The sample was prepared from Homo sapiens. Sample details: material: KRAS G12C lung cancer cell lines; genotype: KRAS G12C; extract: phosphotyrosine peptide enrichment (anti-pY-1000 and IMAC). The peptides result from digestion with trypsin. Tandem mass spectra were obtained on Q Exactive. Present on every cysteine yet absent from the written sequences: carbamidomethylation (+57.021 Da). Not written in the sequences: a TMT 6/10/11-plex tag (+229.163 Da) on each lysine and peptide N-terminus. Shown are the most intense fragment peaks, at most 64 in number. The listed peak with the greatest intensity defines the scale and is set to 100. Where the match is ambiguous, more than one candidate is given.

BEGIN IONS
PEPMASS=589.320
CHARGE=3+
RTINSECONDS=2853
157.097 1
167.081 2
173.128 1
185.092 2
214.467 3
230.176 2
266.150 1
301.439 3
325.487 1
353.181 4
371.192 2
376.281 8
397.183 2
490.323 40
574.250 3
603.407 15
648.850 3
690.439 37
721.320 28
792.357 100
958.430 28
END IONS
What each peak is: 157.097: int. PS-CO | 167.081: int. PS-H2O | 185.092: int. PS | 376.281: y1+ | 490.323: y2+ | 574.250: b2+ | 603.407: y3+ | 690.439: y4+ | 721.320: b3+ | 792.357: b4+ | 958.430: b6-H2O+
Likeliest peptide: Y[Phospho]TFAPSVSLNK picked at isotope +1
Confidence: firm, 98%
Next best: none in contention
Modified residues: phosphorylation on Y1
Molecular formula: C73[13C]8H128N15[15N]2O24P
Theoretical neutral mass: 1763.9265 Da
Intensity explained: 92%
Backbone bonds with an ion: 7 of 10
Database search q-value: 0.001
Source protein: PDZ and LIM domain protein 7 (PDLIM7, Q9NR12)
Taxon: Homo sapiens
Observed mass: 1764.938 Da (M+1 peak)
Stretches of unproven order: Y1-T2, P5-V7